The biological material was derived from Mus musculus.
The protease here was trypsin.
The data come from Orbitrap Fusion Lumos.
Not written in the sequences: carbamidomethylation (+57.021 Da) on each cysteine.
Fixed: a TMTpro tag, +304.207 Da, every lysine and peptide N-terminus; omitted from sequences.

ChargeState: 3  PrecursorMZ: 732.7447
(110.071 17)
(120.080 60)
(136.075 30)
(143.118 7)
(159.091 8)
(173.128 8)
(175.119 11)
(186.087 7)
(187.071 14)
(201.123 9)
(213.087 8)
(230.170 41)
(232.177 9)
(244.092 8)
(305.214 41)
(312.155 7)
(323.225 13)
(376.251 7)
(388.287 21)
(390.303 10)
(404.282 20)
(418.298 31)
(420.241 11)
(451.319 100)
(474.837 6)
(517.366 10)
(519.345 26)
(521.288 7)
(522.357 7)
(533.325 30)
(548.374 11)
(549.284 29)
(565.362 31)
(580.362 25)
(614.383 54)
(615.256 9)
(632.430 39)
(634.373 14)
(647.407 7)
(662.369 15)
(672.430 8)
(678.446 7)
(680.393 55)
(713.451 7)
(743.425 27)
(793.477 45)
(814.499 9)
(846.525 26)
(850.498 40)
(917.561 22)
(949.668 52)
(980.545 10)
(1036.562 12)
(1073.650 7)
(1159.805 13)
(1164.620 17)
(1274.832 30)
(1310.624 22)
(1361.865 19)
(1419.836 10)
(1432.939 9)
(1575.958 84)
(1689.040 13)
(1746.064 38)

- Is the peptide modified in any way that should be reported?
  None to report.

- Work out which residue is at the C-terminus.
  K, lysine.

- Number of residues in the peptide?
  Residue count: 14.

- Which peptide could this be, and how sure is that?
  LDFLGEGQFATVYK (99%)

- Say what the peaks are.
  451.319 is y1, 614.383 is y2, 713.451 is y3, 814.499 is y4, 418.298 is b1, 533.325 is b2, 680.393 is b3, 793.477 is b4, 850.498 is b5, 1036.562 is b7, 1164.620 is b8, 390.303 is a1, 244.092 is internal GEG, 120.080 is immonium F, 136.075 is immonium Y, 305.214 is tag ion